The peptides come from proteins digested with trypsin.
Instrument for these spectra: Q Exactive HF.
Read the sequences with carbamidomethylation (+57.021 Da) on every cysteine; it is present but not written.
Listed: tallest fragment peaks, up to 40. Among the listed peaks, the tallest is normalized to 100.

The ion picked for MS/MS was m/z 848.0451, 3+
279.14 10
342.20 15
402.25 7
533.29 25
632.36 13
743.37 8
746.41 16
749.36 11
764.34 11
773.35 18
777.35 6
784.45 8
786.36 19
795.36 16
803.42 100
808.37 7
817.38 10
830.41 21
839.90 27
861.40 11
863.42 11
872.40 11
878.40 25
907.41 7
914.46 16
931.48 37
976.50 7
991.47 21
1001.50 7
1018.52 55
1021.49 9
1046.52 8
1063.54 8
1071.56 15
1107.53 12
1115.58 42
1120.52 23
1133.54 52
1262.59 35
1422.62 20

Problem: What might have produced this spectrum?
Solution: TFKDEQELECEDSQGNVMNLR
Estimated probability: 0.99
Competing matches: -

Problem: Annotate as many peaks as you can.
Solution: 402.25 y3; 533.29 y4; 632.36 y5; 746.41 y6; 749.36 b6; 803.42 y7; 878.40 b7; 914.46 y8-NH3; 931.48 y8; 991.47 b8; 1001.50 y9-NH3; 1018.52 y9; 1120.52 b9; 1133.54 y10; 1262.59 y11; 1422.62 y12

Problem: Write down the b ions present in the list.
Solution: b6, b7, b8 and b9.

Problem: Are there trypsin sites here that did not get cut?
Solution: Yes, 1; the enzyme did not cut after K3.